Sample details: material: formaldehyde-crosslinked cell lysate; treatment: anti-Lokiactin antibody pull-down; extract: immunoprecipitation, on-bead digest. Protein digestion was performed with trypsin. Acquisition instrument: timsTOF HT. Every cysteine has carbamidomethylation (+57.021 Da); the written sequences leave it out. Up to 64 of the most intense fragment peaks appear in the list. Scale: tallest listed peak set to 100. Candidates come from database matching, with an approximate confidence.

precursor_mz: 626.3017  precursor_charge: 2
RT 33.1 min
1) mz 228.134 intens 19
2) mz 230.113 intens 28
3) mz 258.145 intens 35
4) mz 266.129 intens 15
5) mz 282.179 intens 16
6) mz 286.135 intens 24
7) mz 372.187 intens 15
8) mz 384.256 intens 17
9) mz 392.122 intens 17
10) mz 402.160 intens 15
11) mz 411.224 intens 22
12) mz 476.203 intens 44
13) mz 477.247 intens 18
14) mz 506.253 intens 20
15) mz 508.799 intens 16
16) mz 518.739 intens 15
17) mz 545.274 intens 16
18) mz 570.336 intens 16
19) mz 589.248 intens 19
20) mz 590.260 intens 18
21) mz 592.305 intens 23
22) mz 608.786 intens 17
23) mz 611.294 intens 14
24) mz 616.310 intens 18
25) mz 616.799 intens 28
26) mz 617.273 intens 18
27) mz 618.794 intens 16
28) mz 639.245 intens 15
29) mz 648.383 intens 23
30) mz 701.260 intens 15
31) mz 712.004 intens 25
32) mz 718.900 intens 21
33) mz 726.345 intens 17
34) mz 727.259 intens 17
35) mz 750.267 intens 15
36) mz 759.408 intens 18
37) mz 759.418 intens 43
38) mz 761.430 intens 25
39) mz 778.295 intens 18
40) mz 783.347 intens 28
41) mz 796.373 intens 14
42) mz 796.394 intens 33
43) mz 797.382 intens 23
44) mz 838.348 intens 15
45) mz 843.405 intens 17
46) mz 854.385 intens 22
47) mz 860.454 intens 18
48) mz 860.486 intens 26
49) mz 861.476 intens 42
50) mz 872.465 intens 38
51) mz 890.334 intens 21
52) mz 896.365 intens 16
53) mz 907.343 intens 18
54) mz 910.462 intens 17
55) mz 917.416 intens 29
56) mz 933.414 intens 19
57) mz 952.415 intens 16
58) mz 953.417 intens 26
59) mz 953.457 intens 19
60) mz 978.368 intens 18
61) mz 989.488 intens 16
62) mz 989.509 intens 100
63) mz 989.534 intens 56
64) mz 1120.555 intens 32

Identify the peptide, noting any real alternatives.
MMETEQIIEK
Assignment confidence: 0.99

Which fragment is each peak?
989.509 is y(8) | 759.418 is y(6) | 258.145 is y(2)-H2O | 1120.555 is y(9) | 860.486 is y(7) | 392.122 is b(3) | 750.267 is b(6)

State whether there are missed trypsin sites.
Count: 0.

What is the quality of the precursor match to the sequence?
Theory gives m/z 626.3016; the error is then +0.1 ppm.